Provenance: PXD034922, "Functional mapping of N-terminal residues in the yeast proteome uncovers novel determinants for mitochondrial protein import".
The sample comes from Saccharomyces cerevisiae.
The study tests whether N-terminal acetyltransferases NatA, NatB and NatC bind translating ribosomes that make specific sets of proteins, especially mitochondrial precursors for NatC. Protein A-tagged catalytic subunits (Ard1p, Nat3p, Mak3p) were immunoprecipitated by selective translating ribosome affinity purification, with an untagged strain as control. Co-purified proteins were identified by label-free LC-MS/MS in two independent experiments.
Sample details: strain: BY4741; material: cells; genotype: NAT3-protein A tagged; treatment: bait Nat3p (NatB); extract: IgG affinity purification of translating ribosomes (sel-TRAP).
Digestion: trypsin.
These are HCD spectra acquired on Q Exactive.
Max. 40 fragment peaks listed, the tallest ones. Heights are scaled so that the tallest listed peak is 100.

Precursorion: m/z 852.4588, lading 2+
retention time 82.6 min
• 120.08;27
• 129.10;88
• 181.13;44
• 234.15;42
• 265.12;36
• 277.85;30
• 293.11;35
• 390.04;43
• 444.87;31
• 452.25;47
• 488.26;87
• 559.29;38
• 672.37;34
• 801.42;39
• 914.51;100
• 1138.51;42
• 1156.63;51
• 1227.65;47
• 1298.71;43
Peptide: EYLAAEILELAGNAAR (highly likely)
PTMs: none
Formula: C75H122N20O25
Calculated mass: 1702.8890 Da
Backbone bonds with an ion: 9 of 15
Observed mass: 1702.903 Da
Termini: one end was not made by the enzyme
Order not shown by the fragments: E1-Y2, E6-I7, G12-R16
Annotated peaks:
488.26,y5+
559.29,y6+
672.37,y7+
801.42,y8+
914.51,y9+
1156.63,y11+
1227.65,y12+
1298.71,y13+
293.11,b2+
265.12,a2+